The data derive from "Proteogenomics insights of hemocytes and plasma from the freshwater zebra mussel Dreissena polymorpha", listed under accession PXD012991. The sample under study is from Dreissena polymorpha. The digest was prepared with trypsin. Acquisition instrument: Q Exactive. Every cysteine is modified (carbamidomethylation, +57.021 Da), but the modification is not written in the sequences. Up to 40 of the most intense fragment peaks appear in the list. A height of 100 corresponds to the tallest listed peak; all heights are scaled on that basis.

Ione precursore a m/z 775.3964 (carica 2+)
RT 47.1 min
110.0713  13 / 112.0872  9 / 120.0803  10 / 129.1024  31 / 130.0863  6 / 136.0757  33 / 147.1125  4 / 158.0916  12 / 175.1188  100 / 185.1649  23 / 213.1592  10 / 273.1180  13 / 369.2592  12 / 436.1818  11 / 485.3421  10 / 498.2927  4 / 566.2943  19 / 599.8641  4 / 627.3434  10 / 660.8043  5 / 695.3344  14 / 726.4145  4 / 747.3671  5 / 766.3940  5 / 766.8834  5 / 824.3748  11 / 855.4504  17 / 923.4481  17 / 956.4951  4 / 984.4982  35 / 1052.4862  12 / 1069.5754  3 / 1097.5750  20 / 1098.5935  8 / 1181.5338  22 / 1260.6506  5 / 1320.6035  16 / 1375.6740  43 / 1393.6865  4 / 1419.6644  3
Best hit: IVREEVEELYDR
Assignment confidence: very high
Calculated monoisotopic mass: 1548.7784 Da; Intensity explained: 82%; Bonds covered: 10 of 11; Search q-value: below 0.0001; Organism: Dreissena polymorpha; Precursor neutral mass: 1548.778 Da
Peak labels:
110.0713  13 (unknown) / 112.0872  9 (immonium R-NH3) / 120.0803  10 (unknown) / 129.1024  31 (unknown) / 130.0863  6 (unknown) / 136.0757  33 (immonium Y) / 147.1125  4 (unknown) / 158.0916  12 (y1-NH3) / 175.1188  100 (y1) / 185.1649  23 (a2) / 213.1592  10 (b2) / 273.1180  13 (y2-NH3) / 369.2592  12 (b3) / 436.1818  11 (y3-NH3) / 485.3421  10 (unknown) / 498.2927  4 (unknown) / 566.2943  19 (y4) / 599.8641  4 (unknown) / 627.3434  10 (b5) / 660.8043  5 (y10-NH3++) / 695.3344  14 (y5) / 726.4145  4 (b6) / 747.3671  5 (unknown) / 766.3940  5 (parent-H2O++) / 766.8834  5 (parent-NH3++) / 824.3748  11 (y6) / 855.4504  17 (b7) / 923.4481  17 (y7) / 956.4951  4 (unknown) / 984.4982  35 (b8) / 1052.4862  12 (y8) / 1069.5754  3 (unknown) / 1097.5750  20 (b9) / 1098.5935  8 (unknown) / 1181.5338  22 (y9) / 1260.6506  5 (b10) / 1320.6035  16 (y10-NH3) / 1375.6740  43 (b11) / 1393.6865  4 (unknown) / 1419.6644  3 (y11-NH3)